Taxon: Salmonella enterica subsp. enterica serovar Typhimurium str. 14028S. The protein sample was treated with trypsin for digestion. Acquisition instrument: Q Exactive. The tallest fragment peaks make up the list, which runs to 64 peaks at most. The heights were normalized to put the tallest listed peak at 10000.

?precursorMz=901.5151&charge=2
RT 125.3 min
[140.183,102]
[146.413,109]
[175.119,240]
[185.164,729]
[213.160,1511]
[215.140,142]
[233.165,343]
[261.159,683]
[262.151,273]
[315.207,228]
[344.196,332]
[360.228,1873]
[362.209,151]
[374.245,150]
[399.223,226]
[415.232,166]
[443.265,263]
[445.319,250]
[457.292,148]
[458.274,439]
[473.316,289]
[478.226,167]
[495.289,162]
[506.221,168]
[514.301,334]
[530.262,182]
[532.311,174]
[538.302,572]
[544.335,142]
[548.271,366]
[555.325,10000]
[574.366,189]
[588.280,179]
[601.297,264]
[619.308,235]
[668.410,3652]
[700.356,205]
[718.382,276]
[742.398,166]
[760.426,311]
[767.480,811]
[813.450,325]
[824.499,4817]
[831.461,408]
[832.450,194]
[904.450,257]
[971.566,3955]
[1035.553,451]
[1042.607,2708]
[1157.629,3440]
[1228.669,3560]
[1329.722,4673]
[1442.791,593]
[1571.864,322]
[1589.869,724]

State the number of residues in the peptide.
17 amino acid residues.

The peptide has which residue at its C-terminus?
Arginine, symbol R.

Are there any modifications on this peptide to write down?
No reportable modification.

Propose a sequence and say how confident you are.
{"VIFLTADAFGVLPPVSR": 0.99}

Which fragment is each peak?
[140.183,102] ?
[146.413,109] ?
[175.119,240] y1
[185.164,729] a2
[213.160,1511] b2
[215.140,142] internal LT
[233.165,343] internal IF-CO
[261.159,683] internal IF
[262.151,273] y2
[315.207,228] ?
[344.196,332] y3-NH3
[360.228,1873] b3
[362.209,151] internal FLT
[374.245,150] internal IFL
[399.223,226] ?
[415.232,166] ?
[443.265,263] ?
[445.319,250] a4
[457.292,148] ?
[458.274,439] y4
[473.316,289] b4
[478.226,167] ?
[495.289,162] ?
[506.221,168] ?
[514.301,334] ?
[530.262,182] ?
[532.311,174] ?
[538.302,572] y5-NH3
[544.335,142] ?
[548.271,366] ?
[555.325,10000] y5
[574.366,189] b5
[588.280,179] ?
[601.297,264] ?
[619.308,235] ?
[668.410,3652] y6
[700.356,205] ?
[718.382,276] ?
[742.398,166] ?
[760.426,311] b7
[767.480,811] y7
[813.450,325] b8-H2O
[824.499,4817] y8
[831.461,408] b8
[832.450,194] ?
[904.450,257] ?
[971.566,3955] y9
[1035.553,451] b10
[1042.607,2708] y10
[1157.629,3440] y11
[1228.669,3560] y12
[1329.722,4673] y13
[1442.791,593] y14
[1571.864,322] y15-H2O
[1589.869,724] y15

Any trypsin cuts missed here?
Zero missed sites.

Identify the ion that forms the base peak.
m/z 555.325 corresponds to y5, i.e. the last 5 residues (PPVSR), charge 1+.